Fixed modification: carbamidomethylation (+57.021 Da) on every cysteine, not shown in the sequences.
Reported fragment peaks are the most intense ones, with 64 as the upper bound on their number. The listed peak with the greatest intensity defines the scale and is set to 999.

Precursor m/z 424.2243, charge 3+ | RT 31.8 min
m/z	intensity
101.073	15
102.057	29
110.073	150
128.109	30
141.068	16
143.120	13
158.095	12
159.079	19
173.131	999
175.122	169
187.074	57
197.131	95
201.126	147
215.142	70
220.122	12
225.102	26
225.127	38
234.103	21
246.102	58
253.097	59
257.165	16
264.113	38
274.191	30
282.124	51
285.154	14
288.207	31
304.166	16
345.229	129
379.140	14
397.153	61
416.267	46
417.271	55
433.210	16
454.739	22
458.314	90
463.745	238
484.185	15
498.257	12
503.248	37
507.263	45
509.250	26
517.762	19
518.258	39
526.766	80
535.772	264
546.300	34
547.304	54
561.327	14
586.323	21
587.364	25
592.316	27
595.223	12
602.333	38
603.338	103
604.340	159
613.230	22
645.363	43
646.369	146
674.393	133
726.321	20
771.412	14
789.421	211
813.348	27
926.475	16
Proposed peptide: SLGSHDSEIAVR
Reliability: 99%
Formula: C52H87N17O20
Calculated mass: 1269.6313 Da
Intensity explained: 68%
Order not shown by the fragments: none
Peak labels:
101.073	15	n/a
102.057	29	immonium E
110.073	150	immonium H
128.109	30	n/a
141.068	16	n/a
143.120	13	n/a
158.095	12	y_1-NH3
159.079	19	n/a
173.131	999	a_2
175.122	169	y_1
187.074	57	n/a
197.131	95	n/a
201.126	147	b_2
215.142	70	n/a
220.122	12	n/a
225.102	26	int(SH)
225.127	38	n/a
234.103	21	n/a
246.102	58	n/a
253.097	59	int(HD)
257.165	16	y_2-NH3
264.113	38	int(GSH-H2O)
274.191	30	y_2
282.124	51	int(GSH)
285.154	14	n/a
288.207	31	n/a
304.166	16	n/a
345.229	129	y_3
379.140	14	n/a
397.153	61	int(GSHD)
416.267	46	n/a
417.271	55	n/a
433.210	16	n/a
454.739	22	y_8-H2O²⁺
458.314	90	y_4
463.745	238	y_8²⁺
484.185	15	n/a
498.257	12	y_9-H2O²⁺
503.248	37	n/a
507.263	45	y_9²⁺
509.250	26	n/a
517.762	19	n/a
518.258	39	n/a
526.766	80	y_10-H2O²⁺
535.772	264	y_10²⁺
546.300	34	n/a
547.304	54	n/a
561.327	14	n/a
586.323	21	n/a
587.364	25	y_5
592.316	27	y_11²⁺
595.223	12	n/a
602.333	38	n/a
603.338	103	n/a
604.340	159	n/a
613.230	22	n/a
645.363	43	n/a
646.369	146	n/a
674.393	133	y_6
726.321	20	n/a
771.412	14	y_7-H2O
789.421	211	y_7
813.348	27	b_8
926.475	16	y_8

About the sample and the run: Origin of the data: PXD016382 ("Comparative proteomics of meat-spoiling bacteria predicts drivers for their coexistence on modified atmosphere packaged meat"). Sample details: material: bacterial cells; medium: meat simulation medium; time: exponential growth phase. Proteolysis: trypsin. Fragment spectra were generated by HCD and measured on Q Exactive HF-X.